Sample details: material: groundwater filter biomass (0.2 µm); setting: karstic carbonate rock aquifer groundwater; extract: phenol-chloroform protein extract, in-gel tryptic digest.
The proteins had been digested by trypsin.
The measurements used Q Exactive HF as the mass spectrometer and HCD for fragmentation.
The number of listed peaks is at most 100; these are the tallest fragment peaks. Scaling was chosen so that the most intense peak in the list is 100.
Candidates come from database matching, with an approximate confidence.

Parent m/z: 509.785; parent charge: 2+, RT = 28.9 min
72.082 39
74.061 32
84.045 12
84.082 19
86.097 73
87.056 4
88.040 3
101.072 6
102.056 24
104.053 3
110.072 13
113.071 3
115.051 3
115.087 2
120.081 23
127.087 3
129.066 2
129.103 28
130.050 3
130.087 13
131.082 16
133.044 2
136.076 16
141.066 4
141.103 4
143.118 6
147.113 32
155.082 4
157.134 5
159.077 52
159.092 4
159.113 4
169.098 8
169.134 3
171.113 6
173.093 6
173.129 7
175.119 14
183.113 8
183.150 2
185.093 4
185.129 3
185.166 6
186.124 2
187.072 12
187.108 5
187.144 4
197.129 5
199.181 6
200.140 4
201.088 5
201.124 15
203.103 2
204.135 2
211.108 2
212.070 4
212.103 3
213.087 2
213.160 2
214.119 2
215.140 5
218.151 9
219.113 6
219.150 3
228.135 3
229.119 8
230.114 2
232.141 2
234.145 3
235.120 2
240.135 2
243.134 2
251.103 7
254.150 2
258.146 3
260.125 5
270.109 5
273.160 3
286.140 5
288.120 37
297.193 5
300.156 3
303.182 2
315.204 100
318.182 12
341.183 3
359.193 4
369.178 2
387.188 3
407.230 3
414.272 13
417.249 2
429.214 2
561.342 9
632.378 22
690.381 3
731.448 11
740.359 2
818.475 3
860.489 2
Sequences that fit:
1. TGEVAFVPAK [99%]
Chemical formula: C47H75N11O14 | Theoretical neutral mass: 1017.5495 Da | Measured neutral mass: 1017.555 Da | Order not shown by the fragments: T1-G2
Peak annotations: 72.08 [imm(V)]; 74.06 [a1]; 84.05 [imm(E-18)]; 84.08 [imm(K-17)]; 102.06 [imm(E)]; 120.08 [imm(F)]; 129.10 [y1-18]; 130.09 [y1-17]; 131.08 [a2]; 141.07 [b2-18]; 141.10 [internal PA-28]; 143.12 [internal VA-28]; 147.11 [y1]; 159.08 [b2]; 169.10 [internal PA]; 169.13 [internal VP-28]; 171.11 [internal VA]; 187.07 [internal GE]; 197.13 [internal VP]; 200.14 [y2-18]; 201.12 [y2-17]; 211.11 [internal EV-18]; 218.15 [y2]; 219.11 [internal AF]; 229.12 [internal EV]; 260.13 [a3]; 270.11 [b3-18]; 286.14 [internal GEV]; 288.12 [b3]; 297.19 [y3-18]; 300.16 [internal EVA]; 315.20 [y3]; 318.18 [internal VAF]; 359.19 [a4]; 369.18 [b4-18]; 387.19 [b4]; 414.27 [y4]; 417.25 [internal VAFV]; 561.34 [y5]; 632.38 [y6]; 731.45 [y7]; 860.49 [y8]